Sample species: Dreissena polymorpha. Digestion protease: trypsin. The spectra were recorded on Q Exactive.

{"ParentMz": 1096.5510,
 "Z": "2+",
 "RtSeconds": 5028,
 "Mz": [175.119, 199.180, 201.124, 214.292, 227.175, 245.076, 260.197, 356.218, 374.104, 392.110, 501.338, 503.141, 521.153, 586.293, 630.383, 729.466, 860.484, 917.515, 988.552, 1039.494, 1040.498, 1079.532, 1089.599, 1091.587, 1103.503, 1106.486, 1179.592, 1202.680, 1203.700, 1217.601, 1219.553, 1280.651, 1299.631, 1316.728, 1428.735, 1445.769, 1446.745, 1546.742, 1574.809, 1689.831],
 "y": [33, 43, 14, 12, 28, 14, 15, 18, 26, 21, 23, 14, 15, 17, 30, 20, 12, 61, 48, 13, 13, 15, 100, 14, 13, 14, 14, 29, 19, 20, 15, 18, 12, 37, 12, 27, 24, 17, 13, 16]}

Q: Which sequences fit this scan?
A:
1. IIEM[Oxidation]DEENLTAGMVEQLLK 90%

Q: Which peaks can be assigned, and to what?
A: 199.180 (a2) | 227.175 (b2) | 245.076 (DE internal) | 260.197 (y2) | 356.218 (b3) | 374.104 (EM[Oxidation]D-H2O internal) | 392.110 (EM[Oxidation]D internal) | 501.338 (y4) | 521.153 (EM[Oxidation]DE internal) | 630.383 (y5) | 860.484 (y7) | 917.515 (y8) | 988.552 (y9) | 1039.494 (b9-CH4SO) | 1040.498 (b9-CH4SO isotope) | 1089.599 (y10) | 1103.503 (b9) | 1202.680 (y11) | 1316.728 (y12) | 1428.735 (y13-NH3) | 1445.769 (y13) | 1574.809 (y14) | 1689.831 (y15)

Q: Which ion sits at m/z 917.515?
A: What appears at m/z 917.515 is y8, namely the last 8 residues (GMVEQLLK), charge 1+.

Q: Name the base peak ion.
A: m/z 1089.599 is due to y10, that is, the last 10 residues (TAGMVEQLLK), charge 1+.